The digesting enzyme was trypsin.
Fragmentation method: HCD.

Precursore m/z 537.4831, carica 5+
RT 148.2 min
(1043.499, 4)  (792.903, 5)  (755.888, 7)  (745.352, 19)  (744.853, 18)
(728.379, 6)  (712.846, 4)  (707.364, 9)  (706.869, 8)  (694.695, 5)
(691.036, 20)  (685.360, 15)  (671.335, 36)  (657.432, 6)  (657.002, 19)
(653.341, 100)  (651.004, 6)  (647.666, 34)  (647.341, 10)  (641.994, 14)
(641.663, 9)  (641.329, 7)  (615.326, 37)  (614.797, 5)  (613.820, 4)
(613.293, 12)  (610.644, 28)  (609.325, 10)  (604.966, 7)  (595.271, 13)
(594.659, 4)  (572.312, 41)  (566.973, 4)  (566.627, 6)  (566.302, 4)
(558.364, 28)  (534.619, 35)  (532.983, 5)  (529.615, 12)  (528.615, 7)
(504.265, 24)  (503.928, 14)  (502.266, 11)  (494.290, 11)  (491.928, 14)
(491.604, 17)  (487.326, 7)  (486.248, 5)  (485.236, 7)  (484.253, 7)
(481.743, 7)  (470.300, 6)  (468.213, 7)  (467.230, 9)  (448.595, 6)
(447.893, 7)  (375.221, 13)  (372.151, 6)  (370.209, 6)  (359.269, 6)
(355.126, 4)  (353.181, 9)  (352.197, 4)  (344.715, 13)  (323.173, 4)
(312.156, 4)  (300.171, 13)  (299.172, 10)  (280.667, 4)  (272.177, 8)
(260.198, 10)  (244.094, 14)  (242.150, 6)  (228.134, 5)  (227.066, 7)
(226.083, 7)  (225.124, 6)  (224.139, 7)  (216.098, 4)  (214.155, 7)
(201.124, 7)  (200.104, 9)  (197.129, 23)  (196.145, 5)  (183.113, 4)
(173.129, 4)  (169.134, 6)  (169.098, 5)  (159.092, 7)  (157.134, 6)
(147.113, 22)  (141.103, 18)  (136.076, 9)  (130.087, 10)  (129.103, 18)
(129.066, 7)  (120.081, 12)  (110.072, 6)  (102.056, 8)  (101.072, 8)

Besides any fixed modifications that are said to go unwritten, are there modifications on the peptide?
No modifications to list.

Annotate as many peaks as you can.
* 101.072 = a1+
* 102.056 = imm(E)
* 129.103 = y1-H2O+
* 130.087 = y1-NH3+
* 147.113 = y1+
* 214.155 = a2+
* 224.139 = b2-H2O+
* 225.124 = b2-NH3+
* 242.150 = b2+
* 344.715 = y5++
* 352.197 = b3-H2O+
* 353.181 = b3-NH3+
* 370.209 = b3+
* 372.151 = internal QDQ
* 467.230 = b4-H2O+
* 468.213 = b4-NH3+
* 485.236 = b4+
* 491.604 = y12+++
* 494.290 = y8++
* 534.619 = y13+++
* 572.312 = y14+++
* 613.293 = b5+
* 615.326 = y15+++
* 653.341 = y16+++
* 691.036 = y17+++
* 792.903 = y13-NH3++

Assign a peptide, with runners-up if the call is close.
1. QIQDQLNELEERAEALDRQRTK - secure, 99%

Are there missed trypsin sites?
3 in total, after R12, R18 and R20.

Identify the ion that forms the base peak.
m/z 653.341 represents y16+++, namely the last 16 residues (NELEERAEALDRQRTK), charge 3+.

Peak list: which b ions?
b2, b3, b4 and b5.